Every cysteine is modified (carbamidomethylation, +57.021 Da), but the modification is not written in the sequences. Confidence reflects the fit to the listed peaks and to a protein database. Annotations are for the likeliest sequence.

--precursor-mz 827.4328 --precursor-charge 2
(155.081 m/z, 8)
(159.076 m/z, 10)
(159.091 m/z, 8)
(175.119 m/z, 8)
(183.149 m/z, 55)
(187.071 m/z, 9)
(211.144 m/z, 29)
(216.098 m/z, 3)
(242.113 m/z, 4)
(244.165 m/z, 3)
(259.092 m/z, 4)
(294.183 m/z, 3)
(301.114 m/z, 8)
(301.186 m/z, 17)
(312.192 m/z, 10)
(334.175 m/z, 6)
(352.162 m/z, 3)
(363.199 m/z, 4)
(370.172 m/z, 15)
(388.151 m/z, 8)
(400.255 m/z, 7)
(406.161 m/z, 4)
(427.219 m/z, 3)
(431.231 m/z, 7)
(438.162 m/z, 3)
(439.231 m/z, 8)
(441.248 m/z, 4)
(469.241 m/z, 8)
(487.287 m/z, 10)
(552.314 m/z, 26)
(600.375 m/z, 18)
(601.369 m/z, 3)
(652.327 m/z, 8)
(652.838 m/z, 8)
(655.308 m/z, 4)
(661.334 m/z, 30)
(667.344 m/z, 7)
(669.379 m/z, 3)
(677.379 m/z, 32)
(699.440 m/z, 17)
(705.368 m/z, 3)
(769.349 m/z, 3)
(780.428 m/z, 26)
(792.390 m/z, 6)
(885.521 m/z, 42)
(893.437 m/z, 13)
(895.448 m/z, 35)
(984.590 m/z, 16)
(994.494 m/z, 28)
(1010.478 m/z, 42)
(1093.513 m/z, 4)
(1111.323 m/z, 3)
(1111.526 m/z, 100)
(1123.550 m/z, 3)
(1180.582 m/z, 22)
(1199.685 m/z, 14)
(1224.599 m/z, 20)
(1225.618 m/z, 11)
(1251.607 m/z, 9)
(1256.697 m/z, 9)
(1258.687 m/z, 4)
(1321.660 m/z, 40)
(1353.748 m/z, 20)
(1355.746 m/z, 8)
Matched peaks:
244.165,y2 +PK
301.186,y3 +G
400.255,y4 +V
487.287,y5 +S
600.375,y6 +L
699.440,y7 +V
885.521,y8 +W
984.590,y9 +V
1199.685,y11 +SQ
1256.697,y12 +G
1353.748,y13 +P
677.379,y13²⁺
187.071,b2 +DA
301.114,b3 +N
769.349,b8
438.162,b5-NH3
159.076,a2
242.113,int(PGS)
370.172,int(PGSQ)
469.241,int(PGSQV)
159.091,Imm-W
Best match: DANPGSQVWVLSVGPK
Estimated probability: 99%
Modified residues: none | Elemental formula: C74H116N20O23 | Precursor error: -0.7 ppm | Cleavages seen: 12 of 15 | Species: Bdellovibrio bacteriovorus

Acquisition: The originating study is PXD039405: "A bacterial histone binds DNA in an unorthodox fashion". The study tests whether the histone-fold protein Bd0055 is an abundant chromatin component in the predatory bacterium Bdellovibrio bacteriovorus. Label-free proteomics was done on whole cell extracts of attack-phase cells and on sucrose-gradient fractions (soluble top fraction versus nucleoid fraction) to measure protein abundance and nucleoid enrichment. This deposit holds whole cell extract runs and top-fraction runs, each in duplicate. The sample: organism: Bdellovibrio bacteriovorus; material: cells; extract: whole cell extract; method: Q Exactive, HCD, 120 min gradient. Cleavage enzyme: trypsin. Method used for fragmentation: HCD.